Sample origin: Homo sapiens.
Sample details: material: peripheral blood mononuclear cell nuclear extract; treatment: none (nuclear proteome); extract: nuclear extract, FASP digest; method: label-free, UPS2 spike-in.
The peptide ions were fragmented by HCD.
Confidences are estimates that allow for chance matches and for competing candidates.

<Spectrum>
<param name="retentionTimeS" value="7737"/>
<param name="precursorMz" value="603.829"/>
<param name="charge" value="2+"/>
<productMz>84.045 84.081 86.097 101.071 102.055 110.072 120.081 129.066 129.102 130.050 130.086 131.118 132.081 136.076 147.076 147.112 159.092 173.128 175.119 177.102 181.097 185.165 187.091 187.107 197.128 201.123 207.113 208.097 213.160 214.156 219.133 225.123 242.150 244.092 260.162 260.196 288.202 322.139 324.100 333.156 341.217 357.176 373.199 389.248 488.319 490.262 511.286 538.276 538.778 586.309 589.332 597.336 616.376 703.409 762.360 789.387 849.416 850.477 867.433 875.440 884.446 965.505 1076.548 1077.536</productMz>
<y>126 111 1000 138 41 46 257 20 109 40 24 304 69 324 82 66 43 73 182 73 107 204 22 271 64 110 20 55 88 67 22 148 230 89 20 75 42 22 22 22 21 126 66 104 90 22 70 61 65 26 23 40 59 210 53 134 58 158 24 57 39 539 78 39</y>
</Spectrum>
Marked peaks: 175.119 y1 +R, 288.202 y2 +L, 389.248 y3 +T, 488.319 y4 +V, 616.376 y5 +Q, 703.409 y6 +S, 850.477 y7 +F, 965.505 y8 +D, 242.150 b2 +LQ, 357.176 b3 +D, 538.276 y9-H2O++, 225.123 b2-NH3, 214.156 a2, 173.128 int VT-CO, 201.123 int VT, 244.092 int QD, 84.045 immonium Q-NH3, 86.097 immonium L/I, 101.071 immonium Q, 120.081 immonium F, 538.778 y9-H2O++ isotope
Best candidate: LQDFSQVTLR - 99%
PTMs: none
Molecular formula: C53H87N15O17
Calculated monoisotopic mass: 1205.6404 Da
Intensity explained: 55%
Bonds covered: 8 of 9
Precursor neutral mass: 1205.643 Da